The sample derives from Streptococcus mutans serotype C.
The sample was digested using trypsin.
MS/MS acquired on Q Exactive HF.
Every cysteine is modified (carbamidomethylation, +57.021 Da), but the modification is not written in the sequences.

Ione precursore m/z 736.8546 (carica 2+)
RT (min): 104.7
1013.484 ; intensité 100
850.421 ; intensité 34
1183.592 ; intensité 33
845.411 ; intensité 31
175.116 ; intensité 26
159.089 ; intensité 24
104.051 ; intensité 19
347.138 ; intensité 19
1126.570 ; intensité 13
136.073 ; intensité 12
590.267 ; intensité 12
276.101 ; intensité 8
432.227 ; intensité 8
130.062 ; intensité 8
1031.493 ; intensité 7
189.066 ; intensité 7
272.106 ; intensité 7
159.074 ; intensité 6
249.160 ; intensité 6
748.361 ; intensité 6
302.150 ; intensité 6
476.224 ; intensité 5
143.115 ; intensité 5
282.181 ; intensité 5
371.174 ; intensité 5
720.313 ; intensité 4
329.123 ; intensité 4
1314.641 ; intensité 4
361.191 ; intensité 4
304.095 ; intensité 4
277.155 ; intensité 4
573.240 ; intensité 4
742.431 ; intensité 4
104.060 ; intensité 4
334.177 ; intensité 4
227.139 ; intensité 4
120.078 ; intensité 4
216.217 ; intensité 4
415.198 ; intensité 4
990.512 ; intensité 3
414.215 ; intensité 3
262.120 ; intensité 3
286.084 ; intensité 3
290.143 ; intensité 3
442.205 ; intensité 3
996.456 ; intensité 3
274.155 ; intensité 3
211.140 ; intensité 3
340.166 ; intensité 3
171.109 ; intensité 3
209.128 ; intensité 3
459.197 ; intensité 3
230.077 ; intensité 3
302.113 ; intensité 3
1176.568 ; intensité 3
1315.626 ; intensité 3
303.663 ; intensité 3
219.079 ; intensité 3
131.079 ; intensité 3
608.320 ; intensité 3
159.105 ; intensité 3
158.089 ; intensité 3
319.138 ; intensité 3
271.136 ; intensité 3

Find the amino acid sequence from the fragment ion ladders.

The precursor appears at m/z 736.8546 with charge 2+; its neutral mass is 1471.695 Da.

y ladder (C-terminus first), start = water + proton (19.018):
y1 175.116: +156.098 = R
y2 290.143: +115.027 = D
y3 476.224: +186.081 = W
y4 590.267: +114.043 = N
y6 850.421: +260.154 = perhaps F + L/I (order unknown)
y7 1013.484: +163.063 = Y
y8 1126.570: +113.086 = L/I
y9 1183.592: +57.022 = G
y10 1314.641: +131.049 = M
The whole peptide (MH+) lies 158.06 above the last y ion, matching perhaps A + S, or G + T (order unknown)

Reading from the N-terminal end, the b series starts at a proton (1.007):
b2 159.074: +158.067 = perhaps A + S, or G + T (order unknown)
b4 347.138: +188.064 = perhaps G + M, or S + T (order unknown)

So far the sequence reads <158.067>MGLY<260.154>NWDR, with masses in place of the unread parts. L is written for L/I.

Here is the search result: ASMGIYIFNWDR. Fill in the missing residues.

AS accounts for the 158.067 gap (calc. 158.069).
IF accounts for the 260.154 gap (calc. 260.152).
The peptide's calculated mass is 1471.692 Da.

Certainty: secure, 99%
Annotated peaks: y1 at 175.116, y2 at 290.143, y3 at 476.224, y4 at 590.267, y6 at 850.421, y7 at 1013.484, y8 at 1126.570, y9 at 1183.592, y10 at 1314.641, b2 at 159.074, b4 at 347.138, y1-17 at 158.089, y3-17 at 459.197, y4-17 at 573.240, y5-17 at 720.313, y7-17 at 996.456, b3-18 at 272.106, b4-18 at 329.123, b5-18 at 442.205, a3 at 262.120, int. SM at 219.079, int. IY-28 at 249.160, int. SMG at 276.101, int. IY at 277.155, int. WD at 302.113, int. GIY at 334.177, M immonium at 104.051, F immonium at 120.078, Y immonium at 136.073